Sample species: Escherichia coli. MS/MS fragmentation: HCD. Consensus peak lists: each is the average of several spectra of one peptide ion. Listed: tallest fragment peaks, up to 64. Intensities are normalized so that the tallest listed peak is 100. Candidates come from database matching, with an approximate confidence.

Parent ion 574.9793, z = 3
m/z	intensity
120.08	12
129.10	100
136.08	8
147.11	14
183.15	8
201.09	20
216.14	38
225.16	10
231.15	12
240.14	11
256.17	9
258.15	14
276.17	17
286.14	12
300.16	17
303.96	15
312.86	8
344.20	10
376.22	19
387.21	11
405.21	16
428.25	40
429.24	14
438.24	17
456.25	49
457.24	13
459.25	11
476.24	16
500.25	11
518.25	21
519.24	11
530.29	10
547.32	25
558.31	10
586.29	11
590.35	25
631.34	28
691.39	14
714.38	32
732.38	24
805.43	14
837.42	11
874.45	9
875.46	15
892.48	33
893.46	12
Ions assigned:
m/z 129.10: y1-H2O
m/z 216.14: b2
m/z 892.48: y8
m/z 714.38: b8-H2O
m/z 631.34: b7
m/z 590.35: y5
m/z 732.38: b8
m/z 518.25: b6
m/z 376.22: y3
m/z 438.24: y8-NH3^2
m/z 875.46: y8-NH3
m/z 691.39: y6
m/z 147.11: y1
m/z 258.15: y2-NH3
m/z 805.43: y7
m/z 500.25: b6-H2O
m/z 558.31: b12-H2O^2
m/z 874.45: y8-H2O
Top hit: KSGSGTLTVSNTTLTQK
Match confidence: 99%
Modifications: none; Calculated monoisotopic mass: 1721.9159 Da; Explained intensity: 51%; Cleavages seen: 10 of 16; Protein: Antigen 43 (flu, P39180); Organism: Escherichia coli; Residues whose order the peaks leave open: K1-S2, G3-T6, T13-L14, T15-Q16